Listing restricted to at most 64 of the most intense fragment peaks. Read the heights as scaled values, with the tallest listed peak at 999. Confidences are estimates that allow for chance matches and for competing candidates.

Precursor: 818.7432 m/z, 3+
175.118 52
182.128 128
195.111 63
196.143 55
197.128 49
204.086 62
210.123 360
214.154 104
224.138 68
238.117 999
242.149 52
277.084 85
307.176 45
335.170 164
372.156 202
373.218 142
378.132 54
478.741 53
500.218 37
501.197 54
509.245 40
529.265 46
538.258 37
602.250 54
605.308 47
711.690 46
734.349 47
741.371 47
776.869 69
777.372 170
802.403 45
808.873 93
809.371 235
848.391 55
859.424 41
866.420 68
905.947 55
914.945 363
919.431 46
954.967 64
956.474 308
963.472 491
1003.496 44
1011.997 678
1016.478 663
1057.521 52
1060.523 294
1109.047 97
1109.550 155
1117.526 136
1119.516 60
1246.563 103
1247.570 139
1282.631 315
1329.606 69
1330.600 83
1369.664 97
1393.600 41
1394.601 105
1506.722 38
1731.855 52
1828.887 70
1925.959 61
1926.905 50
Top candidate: unidentified
Measured neutral mass: 2453.208 Da

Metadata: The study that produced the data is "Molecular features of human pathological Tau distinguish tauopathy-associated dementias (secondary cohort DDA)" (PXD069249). Sample origin: Homo sapiens. Experimental condition: material: brain tissue, Brodmann area 39; extract: sarkosyl-insoluble fraction; clinical group: corticobasal degeneration. Enzyme: trypsin. Spectra were acquired by HCD fragmentation; the instrument was Q Exactive HF.